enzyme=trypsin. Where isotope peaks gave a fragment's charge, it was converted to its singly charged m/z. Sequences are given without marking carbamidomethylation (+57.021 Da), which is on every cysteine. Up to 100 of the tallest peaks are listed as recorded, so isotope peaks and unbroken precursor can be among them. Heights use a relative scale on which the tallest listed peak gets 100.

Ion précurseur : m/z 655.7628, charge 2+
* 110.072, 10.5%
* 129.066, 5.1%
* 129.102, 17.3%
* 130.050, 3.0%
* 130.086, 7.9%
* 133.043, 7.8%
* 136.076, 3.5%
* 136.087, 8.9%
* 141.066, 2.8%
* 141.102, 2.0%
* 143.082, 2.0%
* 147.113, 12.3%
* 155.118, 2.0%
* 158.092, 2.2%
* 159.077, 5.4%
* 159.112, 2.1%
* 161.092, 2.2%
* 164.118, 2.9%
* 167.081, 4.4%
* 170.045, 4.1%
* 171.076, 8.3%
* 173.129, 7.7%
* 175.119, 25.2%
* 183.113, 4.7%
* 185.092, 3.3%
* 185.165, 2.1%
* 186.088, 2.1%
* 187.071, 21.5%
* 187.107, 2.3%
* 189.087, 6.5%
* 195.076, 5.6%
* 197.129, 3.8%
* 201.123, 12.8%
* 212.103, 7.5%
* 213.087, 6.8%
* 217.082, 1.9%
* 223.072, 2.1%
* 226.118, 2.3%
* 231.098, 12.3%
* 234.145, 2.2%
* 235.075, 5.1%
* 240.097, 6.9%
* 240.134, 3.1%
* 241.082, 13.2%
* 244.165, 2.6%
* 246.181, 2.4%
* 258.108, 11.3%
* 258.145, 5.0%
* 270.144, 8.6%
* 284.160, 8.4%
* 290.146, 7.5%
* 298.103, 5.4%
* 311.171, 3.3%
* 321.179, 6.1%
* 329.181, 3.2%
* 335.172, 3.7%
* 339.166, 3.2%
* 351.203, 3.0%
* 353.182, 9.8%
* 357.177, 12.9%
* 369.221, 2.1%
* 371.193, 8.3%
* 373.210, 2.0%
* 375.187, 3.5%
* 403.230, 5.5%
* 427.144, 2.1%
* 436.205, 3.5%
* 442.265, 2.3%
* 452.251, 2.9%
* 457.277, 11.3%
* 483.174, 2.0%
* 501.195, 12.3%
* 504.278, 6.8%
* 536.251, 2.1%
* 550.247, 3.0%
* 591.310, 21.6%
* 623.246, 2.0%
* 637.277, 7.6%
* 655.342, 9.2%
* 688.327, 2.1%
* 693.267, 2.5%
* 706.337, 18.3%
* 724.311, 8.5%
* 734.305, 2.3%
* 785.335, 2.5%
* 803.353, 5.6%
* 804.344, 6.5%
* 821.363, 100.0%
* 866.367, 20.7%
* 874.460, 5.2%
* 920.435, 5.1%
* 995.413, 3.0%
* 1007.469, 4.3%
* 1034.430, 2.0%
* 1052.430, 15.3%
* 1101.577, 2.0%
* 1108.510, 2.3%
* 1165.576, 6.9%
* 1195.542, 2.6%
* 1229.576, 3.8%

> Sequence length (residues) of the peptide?
Peptide length = 11 residues.

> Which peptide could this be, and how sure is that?
EEGECDSTLDR, probability 99%

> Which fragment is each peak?
* 133.04 = C(cam) immonium
* 158.09 = y1-NH3
* 175.12 = y1
* 231.10 = a2
* 241.08 = b2-H2O
* 290.15 = y2
* 298.10 = b3-H2O
* 403.23 = y3
* 427.14 = b4-H2O
* 504.28 = y4
* 591.31 = y5
* 688.33 = y6-H2O
* 706.34 = y6
* 866.37 = y7
* 995.41 = y8
* 1034.43 = y9-H2O
* 1052.43 = y9